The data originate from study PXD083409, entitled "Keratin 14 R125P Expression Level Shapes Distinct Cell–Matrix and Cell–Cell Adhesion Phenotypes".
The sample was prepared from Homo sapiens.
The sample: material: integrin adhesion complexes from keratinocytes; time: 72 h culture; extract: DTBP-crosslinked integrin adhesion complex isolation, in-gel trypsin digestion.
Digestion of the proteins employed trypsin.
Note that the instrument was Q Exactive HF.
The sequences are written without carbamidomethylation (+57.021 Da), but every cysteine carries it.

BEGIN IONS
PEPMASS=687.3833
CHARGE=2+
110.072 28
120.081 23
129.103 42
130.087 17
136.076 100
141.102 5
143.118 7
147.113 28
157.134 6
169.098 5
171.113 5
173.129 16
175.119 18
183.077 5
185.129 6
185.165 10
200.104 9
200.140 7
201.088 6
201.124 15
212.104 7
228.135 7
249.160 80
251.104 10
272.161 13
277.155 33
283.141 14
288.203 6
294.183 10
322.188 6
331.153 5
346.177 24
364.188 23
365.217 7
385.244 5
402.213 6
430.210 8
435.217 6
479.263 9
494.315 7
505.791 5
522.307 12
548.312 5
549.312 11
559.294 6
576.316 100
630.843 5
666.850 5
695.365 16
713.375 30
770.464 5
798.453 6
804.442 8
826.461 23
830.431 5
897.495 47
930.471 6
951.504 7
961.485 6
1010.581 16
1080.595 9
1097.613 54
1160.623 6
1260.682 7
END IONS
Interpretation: LYSLALHPNAFK
How sure: 99%
Mods: none
Elemental formula: C66H100N16O16
Precursor error: +1.3 ppm
Bonds covered: 11 of 11
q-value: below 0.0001
Species: Homo sapiens
Fragment matches: y_1 147.11; y_2 294.18; y_3 365.22; y_4 479.26; y_5 576.32; y_6 713.38; y_7 826.46; y_8 897.50; y_9 1010.58; y_9^2+ 505.79; y_10 1097.61; y_10^2+ 549.31; y_11 1260.68; y_11^2+ 630.84; b_2 277.16; b_3 364.19; b_5 548.31; b_7 798.45; b_10 1080.60; y_1-18 129.10; y_1-17 130.09; y_5-17 559.29; b_3-18 346.18; a_2 249.16; a_7 770.46; internal LA-28 157.13; internal SL-28 173.13; internal LA 185.13; internal SL 201.12; internal PN 212.10; internal YS 251.10; internal SLA 272.16; internal PNA 283.14; internal ALH 322.19; internal SLAL 385.24; internal PNAF 430.21; imm(H) 110.07; imm(F) 120.08; imm(Y) 136.08